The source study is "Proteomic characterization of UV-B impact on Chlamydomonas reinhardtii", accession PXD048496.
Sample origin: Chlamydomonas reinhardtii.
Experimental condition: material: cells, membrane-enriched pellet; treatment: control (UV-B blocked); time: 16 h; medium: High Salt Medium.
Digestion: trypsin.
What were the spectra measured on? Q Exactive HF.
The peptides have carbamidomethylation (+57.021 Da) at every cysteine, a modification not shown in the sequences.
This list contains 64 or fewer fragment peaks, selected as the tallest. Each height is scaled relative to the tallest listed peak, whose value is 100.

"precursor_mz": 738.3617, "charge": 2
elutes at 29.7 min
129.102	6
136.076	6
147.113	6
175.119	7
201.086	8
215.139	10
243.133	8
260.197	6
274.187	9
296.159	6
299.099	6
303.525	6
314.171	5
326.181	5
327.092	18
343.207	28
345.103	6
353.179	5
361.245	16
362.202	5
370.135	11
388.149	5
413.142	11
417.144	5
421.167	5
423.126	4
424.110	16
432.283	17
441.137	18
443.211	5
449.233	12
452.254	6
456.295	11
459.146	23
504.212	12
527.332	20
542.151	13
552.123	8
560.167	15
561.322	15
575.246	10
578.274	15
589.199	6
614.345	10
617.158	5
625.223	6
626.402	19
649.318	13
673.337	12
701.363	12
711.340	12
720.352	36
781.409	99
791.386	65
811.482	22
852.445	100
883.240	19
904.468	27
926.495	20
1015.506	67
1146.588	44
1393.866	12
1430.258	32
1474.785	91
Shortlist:
#1 ELAEELAAAESSQK (99%)
Elemental formula: C61H102N16O26
Calculated monoisotopic mass: 1474.7151 Da
Precursor mass error: -4.2 ppm
Matched intensity: 25%
Bond coverage: 11 of 13
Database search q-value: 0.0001
Order taken from the database: E1-L2, S12-Q13
Ion assignments: 147.113 is y1 | 362.202 is y3 | 449.233 is y4 | 578.274 is y5 | 649.318 is y6 | 720.352 is y7 | 791.386 is y8 | 904.468 is y9 | 243.133 is b2 | 314.171 is b3 | 443.211 is b4 | 129.102 is y1-H2O | 1015.506 is y10-H2O | 296.159 is b3-H2O | 215.139 is a2